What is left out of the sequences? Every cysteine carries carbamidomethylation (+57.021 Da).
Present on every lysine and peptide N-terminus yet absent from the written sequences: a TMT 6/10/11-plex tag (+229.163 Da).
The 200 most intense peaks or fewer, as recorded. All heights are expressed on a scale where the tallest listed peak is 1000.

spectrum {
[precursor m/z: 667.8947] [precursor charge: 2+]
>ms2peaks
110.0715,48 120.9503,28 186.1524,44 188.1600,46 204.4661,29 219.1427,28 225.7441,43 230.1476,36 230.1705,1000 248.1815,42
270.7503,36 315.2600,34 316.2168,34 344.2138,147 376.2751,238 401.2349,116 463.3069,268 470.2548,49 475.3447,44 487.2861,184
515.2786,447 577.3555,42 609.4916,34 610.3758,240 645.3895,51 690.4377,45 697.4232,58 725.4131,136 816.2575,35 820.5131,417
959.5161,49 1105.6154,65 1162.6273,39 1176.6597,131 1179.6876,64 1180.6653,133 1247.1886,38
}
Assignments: tag ion (230.1705) | a1 (316.2168) | b1 (344.2138) | y1 (376.2751) | b2 (401.2349) | y2 (463.3069) | a3 (487.2861) | b3 (515.2786) | y3 (610.3758) | a5 (697.4232) | b5 (725.4131) | y5 (820.5131) | b7 (959.5161)
Top hit: NGNPLFSK
Conf.: 99%
Formula: C55[13C]8H101N13[15N]2O16
Protein match: Ferrochelatase, mitochondrial (FECH, P22830)
Neutral mass: 1333.775 Da
Specificity: one end was not made by the enzyme

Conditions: Sample: Homo sapiens. Digestion was done with trypsin.